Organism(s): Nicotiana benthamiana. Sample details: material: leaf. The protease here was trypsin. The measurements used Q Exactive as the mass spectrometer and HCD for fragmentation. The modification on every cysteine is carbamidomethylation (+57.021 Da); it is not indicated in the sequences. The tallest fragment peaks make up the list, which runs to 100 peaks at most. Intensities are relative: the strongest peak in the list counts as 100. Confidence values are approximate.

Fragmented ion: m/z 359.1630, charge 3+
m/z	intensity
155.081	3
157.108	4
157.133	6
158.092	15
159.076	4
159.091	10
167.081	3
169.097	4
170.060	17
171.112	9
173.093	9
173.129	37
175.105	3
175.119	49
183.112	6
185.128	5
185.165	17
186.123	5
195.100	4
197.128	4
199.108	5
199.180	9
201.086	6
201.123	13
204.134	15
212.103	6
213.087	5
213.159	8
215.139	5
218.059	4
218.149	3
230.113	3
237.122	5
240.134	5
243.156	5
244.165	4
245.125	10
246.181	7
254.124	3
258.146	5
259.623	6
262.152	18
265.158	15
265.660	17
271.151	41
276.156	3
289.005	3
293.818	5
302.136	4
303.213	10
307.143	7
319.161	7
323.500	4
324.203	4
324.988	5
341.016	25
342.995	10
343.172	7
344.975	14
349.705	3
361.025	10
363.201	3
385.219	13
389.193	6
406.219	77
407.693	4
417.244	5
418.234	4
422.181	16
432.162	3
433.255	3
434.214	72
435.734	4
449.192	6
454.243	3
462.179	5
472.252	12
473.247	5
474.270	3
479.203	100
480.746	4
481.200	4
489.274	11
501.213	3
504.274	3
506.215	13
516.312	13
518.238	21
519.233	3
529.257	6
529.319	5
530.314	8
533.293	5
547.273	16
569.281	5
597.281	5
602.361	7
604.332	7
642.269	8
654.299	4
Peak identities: 175.12 [y1 +R]; 262.15 [y2 +S]; 422.18 [y3 +C]; 479.20 [y4 +G]; 642.27 [y5 +Y]; 271.15 [b2 +RN]; 434.21 [b3 +Y]; 597.28 [b4 +Y]; 654.30 [b5 +G]; 157.11 [y1-18]; 158.09 [y1-17]; 245.13 [y2-17]; 462.18 [y4-17]; 254.12 [b2-17]; 243.16 [a2]; 406.22 [a3]; 569.28 [a4]; 218.06 [int. GC]
Candidates, best first: {"RNYYGCSR": "confident"}
Elemental formula: C44H66N16O14S | Monoisotopic mass: 1074.4665 Da | Precursor mass error: +0.6 ppm | Observed mass: 1074.467 Da | Residues whose order the peaks leave open: R1-N2